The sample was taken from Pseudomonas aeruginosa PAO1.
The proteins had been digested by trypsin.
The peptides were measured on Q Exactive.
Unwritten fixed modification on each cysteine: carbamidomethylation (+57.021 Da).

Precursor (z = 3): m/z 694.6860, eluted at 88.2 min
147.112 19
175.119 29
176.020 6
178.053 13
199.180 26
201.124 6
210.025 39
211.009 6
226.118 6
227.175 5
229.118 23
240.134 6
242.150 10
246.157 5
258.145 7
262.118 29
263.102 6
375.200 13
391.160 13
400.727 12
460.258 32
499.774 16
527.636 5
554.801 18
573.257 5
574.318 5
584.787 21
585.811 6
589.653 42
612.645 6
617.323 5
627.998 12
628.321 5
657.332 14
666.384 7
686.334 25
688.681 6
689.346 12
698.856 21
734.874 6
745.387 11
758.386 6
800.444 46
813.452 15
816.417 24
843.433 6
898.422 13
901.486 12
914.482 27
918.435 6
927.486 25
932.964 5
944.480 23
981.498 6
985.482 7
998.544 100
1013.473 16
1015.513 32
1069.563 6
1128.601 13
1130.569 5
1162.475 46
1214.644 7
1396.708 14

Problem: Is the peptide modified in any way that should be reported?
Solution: No modifications to list.

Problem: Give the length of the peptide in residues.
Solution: 18 amino acid residues.

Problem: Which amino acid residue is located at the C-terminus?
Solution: Lysine (K)

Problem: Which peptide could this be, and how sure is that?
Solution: LDEEKAPETAANFKEYVK (99%)

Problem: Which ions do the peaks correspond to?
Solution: 147.112 -> y1, 666.384 -> y5, 813.452 -> y6, 927.486 -> y7, 499.774 -> y8++, 1069.563 -> y9, 585.811 -> y10++, 1396.708 -> y12, 698.856 -> y12++, 229.118 -> b2, 686.334 -> b6, 1013.473 -> b9, 981.498 -> y8-NH3, 201.124 -> a2, 985.482 -> a9, 688.681 -> parent-H2O+++

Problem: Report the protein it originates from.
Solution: Peptidyl-prolyl cis-trans isomerase (ppiB, Q9I2U9), residues 15 to 32.

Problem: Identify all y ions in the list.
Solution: y1, y5, y6, y7, y8, y9, y10 and y12.

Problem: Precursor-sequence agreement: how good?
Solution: We calculate m/z 694.6845, so the error is +2.1 ppm.